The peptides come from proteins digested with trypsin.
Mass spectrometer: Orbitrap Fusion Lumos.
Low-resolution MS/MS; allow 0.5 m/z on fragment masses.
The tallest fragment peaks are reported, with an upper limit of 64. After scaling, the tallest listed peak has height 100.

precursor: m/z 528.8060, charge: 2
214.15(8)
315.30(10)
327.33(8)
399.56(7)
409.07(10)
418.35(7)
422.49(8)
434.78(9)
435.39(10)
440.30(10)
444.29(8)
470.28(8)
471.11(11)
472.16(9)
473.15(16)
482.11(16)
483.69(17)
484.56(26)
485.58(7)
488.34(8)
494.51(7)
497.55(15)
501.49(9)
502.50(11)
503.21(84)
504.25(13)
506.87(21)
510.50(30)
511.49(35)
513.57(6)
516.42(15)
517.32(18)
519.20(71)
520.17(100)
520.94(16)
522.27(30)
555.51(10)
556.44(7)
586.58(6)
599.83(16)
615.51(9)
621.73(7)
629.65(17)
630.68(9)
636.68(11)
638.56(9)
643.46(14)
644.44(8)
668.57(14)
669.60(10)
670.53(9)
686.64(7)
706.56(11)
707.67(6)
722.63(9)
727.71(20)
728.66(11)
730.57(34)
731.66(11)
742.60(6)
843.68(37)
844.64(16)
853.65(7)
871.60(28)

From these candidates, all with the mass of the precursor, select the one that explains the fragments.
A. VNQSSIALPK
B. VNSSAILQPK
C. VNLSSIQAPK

Option C: VNLSSIQAPK. Matching the b and y ions to the spectrum gives 5 for A, 5 for B and 10 for C.

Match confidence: 95%
Ion assignments: 214.15 (b2); 315.30 (y3); 327.33 (b3); 422.49 (y8 2+); 501.49 (b5); 520.17 (precursor-H2O 2+); 586.58 (a6); 643.46 (y6); 730.57 (y7); 731.66 (y7 isotope); 742.60 (b7); 843.68 (y8); 844.64 (y8 isotope)